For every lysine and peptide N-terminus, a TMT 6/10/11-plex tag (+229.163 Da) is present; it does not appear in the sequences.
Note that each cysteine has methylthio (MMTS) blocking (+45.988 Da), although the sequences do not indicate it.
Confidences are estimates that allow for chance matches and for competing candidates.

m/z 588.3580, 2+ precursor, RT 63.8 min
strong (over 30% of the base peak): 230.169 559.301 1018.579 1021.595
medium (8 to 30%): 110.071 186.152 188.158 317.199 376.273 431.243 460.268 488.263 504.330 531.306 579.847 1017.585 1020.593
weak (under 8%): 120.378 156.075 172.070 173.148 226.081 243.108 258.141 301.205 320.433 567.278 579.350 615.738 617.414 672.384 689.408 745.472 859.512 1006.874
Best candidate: SNGAIQK - firm
Formula: C45[13C]8H92N12[15N]2O15
Calculated monoisotopic mass: 1174.7076 Da
Error: -5.2 ppm
Matched intensity: 58%
Measured neutral mass: 1174.701 Da
Stretches of unproven order: none
Fragment assignments: 230.169: tag ion | 559.301: b4 | 579.847: p-NH3++ | 488.263: b3 | 431.243: b2 | 504.330: y2 | 376.273: y1 | 531.306: a4 | 460.268: a3 | 317.199: b1 | 672.384: b5 | 859.512: y6 | 617.414: y3 | 745.472: y5 | 579.350: p-H2O++ | 243.108: internal NGA

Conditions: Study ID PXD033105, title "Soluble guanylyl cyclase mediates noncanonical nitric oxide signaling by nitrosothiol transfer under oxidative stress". Species listed for the study: Mus musculus and Rattus norvegicus. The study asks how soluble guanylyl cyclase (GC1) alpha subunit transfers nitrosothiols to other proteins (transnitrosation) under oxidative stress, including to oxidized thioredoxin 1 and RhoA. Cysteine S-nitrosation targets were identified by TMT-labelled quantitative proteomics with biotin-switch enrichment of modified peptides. The proteins underwent trypsin digestion. The mass spectrometer was Q Exactive HF.